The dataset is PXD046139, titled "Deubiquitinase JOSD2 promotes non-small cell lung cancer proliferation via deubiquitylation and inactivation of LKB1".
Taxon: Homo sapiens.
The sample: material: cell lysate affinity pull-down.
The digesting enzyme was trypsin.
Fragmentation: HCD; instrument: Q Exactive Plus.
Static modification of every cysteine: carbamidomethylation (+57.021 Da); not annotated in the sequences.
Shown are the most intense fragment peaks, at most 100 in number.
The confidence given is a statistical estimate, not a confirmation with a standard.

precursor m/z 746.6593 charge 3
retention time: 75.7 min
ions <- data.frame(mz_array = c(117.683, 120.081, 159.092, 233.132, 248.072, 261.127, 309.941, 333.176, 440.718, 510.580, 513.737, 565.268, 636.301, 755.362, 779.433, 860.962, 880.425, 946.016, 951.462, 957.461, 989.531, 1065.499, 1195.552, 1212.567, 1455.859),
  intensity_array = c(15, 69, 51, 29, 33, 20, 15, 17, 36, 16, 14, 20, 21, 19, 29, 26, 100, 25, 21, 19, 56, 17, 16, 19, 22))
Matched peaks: y3 +GEK (333.176), y5 +MT (565.268), y6 +A (636.301), y8 +PF (880.425), y8(2+) (440.718), y9 +A (951.462), y10 +N (1065.499), y11 +F (1212.567), b2 +SC (248.072), y11-17 (1195.552), imm F (120.081), imm W (159.092)
Assignment: SCSTFEQWFNAPFAMTGEK (90%)
Modified residues: only the fixed ones
Molecular formula: C100H140N24O31S2
Matched intensity: 58%
Cleavages seen: 8 of 18
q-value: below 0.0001
From protein: SWI/SNF-related matrix-associated actin-dependent regulator of chromatin subfamily A member 4 (SMARCA4, P51532)
Protein's organism: Homo sapiens
Observed mass: 2236.956 Da